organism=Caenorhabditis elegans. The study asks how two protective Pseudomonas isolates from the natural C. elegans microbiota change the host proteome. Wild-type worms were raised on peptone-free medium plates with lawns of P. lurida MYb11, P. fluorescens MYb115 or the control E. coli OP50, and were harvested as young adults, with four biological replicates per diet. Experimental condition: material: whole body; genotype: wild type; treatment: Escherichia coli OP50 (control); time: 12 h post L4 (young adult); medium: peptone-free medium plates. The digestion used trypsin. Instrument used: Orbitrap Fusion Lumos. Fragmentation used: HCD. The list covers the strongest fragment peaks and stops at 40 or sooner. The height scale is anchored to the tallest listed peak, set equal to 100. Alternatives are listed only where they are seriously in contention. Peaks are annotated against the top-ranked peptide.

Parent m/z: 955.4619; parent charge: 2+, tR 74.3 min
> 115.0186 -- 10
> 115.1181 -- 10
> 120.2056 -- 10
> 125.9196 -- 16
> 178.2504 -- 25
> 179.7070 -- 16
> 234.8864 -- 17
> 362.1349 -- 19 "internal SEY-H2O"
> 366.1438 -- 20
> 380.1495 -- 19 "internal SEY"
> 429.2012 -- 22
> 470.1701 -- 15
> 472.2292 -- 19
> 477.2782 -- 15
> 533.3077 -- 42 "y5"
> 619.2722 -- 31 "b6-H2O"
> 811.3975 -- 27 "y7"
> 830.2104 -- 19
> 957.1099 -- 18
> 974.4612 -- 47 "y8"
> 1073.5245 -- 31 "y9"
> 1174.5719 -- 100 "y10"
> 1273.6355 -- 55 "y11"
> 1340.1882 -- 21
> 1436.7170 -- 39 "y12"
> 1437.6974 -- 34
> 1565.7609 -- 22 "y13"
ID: VGTSEYVTVYYDSGNKK
ID confidence: 99%
Competing matches: nothing close
PTMs: none; Elemental formula: C85H128N20O30; Intensity explained: 60%; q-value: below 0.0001; Observed mass: 1908.909 Da; Order not shown by the fragments: V1-S4, Y11-D12, S13-K17